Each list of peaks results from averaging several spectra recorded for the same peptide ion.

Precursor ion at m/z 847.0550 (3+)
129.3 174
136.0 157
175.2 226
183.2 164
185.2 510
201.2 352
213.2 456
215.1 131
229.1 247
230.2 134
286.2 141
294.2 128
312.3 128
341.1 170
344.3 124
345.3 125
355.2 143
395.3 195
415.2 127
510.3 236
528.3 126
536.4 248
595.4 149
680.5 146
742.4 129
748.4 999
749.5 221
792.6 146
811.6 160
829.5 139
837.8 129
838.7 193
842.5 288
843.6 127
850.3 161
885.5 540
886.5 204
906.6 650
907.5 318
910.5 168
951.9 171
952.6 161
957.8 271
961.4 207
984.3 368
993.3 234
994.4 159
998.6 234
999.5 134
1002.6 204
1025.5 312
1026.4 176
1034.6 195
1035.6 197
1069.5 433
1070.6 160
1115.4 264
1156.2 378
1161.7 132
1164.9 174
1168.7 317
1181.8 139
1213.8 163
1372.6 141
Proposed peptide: IDGSVTPSSHSVFSIDDDAVDTM[+15.9949]K
Confidence in the match: 0.99
Not ruled out: none
Molecular formula: C106H167N27O43S
Backbone bonds with an ion: 12 of 23
Residues the ladder does not order: S4-V5, P7-V12, F13-I15, A19-V20, M23-K24
Annotation:
129.3 174 unassigned
136.0 157 unassigned
175.2 226 unassigned
183.2 164 unassigned
185.2 510 unassigned
201.2 352 a2
213.2 456 unassigned
215.1 131 unassigned
229.1 247 b2
230.2 134 unassigned
286.2 141 b3
294.2 128 y2
312.3 128 unassigned
341.1 170 unassigned
344.3 124 unassigned
345.3 125 a4
355.2 143 b4-H2O
395.3 195 y3
415.2 127 unassigned
510.3 236 y4
528.3 126 unassigned
536.4 248 unassigned
595.4 149 unassigned
680.5 146 y6
742.4 129 unassigned
748.4 999 unassigned
749.5 221 unassigned
792.6 146 unassigned
811.6 160 unassigned
829.5 139 unassigned
837.8 129 unassigned
838.7 193 unassigned
842.5 288 unassigned
843.6 127 unassigned
850.3 161 unassigned
885.5 540 unassigned
886.5 204 unassigned
906.6 650 unassigned
907.5 318 unassigned
910.5 168 y8
951.9 171 unassigned
952.6 161 unassigned
957.8 271 unassigned
961.4 207 unassigned
984.3 368 y18^2
993.3 234 unassigned
994.4 159 unassigned
998.6 234 unassigned
999.5 134 unassigned
1002.6 204 unassigned
1025.5 312 y9
1026.4 176 y9 isotope
1034.6 195 y19^2
1035.6 197 unassigned
1069.5 433 unassigned
1070.6 160 unassigned
1115.4 264 unassigned
1156.2 378 y22^2
1161.7 132 unassigned
1164.9 174 unassigned
1168.7 317 unassigned
1181.8 139 unassigned
1213.8 163 y23^2
1372.6 141 y12

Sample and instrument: The sample was sourced from Zea mays. Note that fragmentation was by HCD. Fragment m/z values are accurate only to about 0.5.